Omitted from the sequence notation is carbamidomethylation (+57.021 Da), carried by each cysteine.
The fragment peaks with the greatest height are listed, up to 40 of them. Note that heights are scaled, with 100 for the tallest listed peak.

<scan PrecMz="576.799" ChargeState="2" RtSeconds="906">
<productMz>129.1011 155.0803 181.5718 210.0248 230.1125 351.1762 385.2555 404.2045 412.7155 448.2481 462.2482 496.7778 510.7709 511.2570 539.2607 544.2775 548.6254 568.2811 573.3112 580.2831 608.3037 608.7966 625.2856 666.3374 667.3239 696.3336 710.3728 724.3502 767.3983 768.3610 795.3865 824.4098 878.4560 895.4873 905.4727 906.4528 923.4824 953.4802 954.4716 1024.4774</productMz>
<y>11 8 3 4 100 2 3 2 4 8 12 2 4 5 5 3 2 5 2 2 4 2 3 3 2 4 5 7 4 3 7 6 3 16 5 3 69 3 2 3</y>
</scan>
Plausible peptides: {"KAGKGMHGGVPGG": "99%"}
Calculated monoisotopic mass: 1151.5870 Da
Intensity explained: 76%
Backbone bonds with an ion: 8 of 12
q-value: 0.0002
Protein: Extracellular glycoprotein lacritin (LACRT, Q9GZZ8)
Residues: 101-113
Protein's organism: Homo sapiens
Annotated peaks: y3 +PGG 230.1125, y7 580.2831, y9 +GM 768.3610, y11 +GK 953.4802, b4 385.2555, b6 +GM 573.3112, b7 +H 710.3728, b8 +G 767.3983, b9 +G 824.4098, b9²⁺ 412.7155, b10 +V 923.4824, b10²⁺ 462.2482, b11²⁺ +P 510.7709, b9-NH3²⁺ 404.2045, b10-H2O 905.4727, b10-NH3 906.4528, a10 895.4873, precursor-NH3²⁺ 568.2811, internal-PG 155.0803, internal-HGGV 351.1762

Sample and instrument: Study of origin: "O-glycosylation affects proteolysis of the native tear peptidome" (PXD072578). The sample analysed here came from Homo sapiens. Recorded for this sample: material: tear fluid; extract: endogenous peptides (10 kDa filtrate). Enzyme field: none; sample not digested. The instrument in this experiment was Orbitrap Eclipse; ions were fragmented by HCD.